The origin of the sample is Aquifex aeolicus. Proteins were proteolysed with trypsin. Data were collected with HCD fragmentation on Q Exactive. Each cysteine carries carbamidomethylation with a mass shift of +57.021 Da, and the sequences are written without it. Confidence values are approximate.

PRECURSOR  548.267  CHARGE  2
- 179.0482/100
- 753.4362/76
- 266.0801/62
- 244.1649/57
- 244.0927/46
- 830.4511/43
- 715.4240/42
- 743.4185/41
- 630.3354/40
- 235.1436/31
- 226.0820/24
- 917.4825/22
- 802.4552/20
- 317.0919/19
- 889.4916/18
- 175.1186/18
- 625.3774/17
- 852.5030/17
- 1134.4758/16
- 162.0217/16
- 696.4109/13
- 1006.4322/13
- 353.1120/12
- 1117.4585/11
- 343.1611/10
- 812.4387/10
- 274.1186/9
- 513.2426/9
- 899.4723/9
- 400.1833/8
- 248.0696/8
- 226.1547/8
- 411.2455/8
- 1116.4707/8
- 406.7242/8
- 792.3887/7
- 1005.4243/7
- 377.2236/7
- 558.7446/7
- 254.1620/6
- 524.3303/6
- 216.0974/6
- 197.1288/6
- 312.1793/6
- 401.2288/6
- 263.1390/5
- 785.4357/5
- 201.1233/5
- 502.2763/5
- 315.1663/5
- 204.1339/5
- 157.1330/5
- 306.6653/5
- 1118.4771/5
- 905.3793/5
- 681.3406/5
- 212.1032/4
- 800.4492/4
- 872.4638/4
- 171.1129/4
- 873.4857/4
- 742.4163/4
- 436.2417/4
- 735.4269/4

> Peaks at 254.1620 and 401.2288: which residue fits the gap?
Gap of 147.0668 observed, consistent with residue mass 147.0684 for phenylalanine (F).

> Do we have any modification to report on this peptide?
No.

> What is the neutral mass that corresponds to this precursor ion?
1094.519 Da = 2 × (m/z − 1.00728).

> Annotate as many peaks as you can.
ion	m/z
y1	179.0482
y2-H2O	248.0696
b2	254.1620
y2	266.0801
b5-H2O++	306.6653
y3	353.1120
b3	401.2288
b7-H2O++	406.7242
b4	502.2763
b5	630.3354
a6	715.4240
b6	743.4185
a7	802.4552
b7-H2O	812.4387
b7	830.4511
a8	889.4916
b8-H2O	899.4723
b8	917.4825

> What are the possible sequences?
RPFTQLSSC, probability 99%